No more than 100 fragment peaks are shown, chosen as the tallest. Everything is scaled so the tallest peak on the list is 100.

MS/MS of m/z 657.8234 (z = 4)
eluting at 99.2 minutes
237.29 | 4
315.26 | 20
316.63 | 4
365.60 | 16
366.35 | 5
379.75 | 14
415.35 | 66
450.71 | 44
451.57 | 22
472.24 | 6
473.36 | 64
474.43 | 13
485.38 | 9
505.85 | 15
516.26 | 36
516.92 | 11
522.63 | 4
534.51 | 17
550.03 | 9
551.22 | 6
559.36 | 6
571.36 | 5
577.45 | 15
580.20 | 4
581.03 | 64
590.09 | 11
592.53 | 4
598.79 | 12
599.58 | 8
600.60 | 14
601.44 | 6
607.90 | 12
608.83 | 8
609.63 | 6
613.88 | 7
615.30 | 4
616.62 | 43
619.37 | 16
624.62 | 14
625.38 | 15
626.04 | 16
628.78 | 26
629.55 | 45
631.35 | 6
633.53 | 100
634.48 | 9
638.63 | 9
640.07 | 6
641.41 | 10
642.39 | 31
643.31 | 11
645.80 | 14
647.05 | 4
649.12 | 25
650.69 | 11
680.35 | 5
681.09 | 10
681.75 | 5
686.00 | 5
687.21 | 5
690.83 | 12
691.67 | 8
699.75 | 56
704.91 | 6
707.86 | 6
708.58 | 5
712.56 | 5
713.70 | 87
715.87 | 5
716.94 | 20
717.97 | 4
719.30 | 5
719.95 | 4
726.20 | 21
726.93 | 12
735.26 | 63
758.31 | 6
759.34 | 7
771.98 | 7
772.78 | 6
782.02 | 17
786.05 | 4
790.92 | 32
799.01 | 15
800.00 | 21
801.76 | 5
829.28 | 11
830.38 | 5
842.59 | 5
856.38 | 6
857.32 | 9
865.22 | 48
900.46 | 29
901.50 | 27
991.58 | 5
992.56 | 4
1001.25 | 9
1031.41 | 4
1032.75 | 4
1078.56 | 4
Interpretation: (tmt)-EAEAQAAMEANSEGS(ph)LTRPK(tmt) (confidence 70%) or (tmt)-EAEAQAAMEANSEGSLT(ph)RPK(tmt) (confidence 25%)
These differ only in where the modification sits.
Fragment annotation under the best match:
315.26	y3(2+)
473.36	y2
474.43	y2 isotope
505.85	y6(2+)
534.51	y7(2+)
550.03	y8-H3PO4(2+)
559.36	b3
581.03	b9(2+)
598.79	y8(2+)
616.62	b10(2+)
624.62	y15(3+)
629.55	y3
633.53	precursor-H3PO4(4+)
642.39	y9(2+)
650.69	y10-H3PO4(2+)
686.00	y11-H3PO4(2+)
699.75	y10(2+)
712.56	y4-H2O
716.94	b12(2+)
735.26	y11(2+)
758.31	b5
829.28	b6
830.38	b6 isotope
865.22	y13(2+)
900.46	b7 or y14(2+)
1031.41	b8

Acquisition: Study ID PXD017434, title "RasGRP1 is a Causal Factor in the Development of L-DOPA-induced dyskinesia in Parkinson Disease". Taxonomy: Mus musculus. Experimental condition: material: striatum; treatment: L-DOPA; extract: phosphopeptide enrichment (Fe-NTA). Enzymatic digestion was performed using trypsin. Which instrument and fragmentation? Orbitrap Fusion and CID. Fragment tolerance: 0.5 m/z.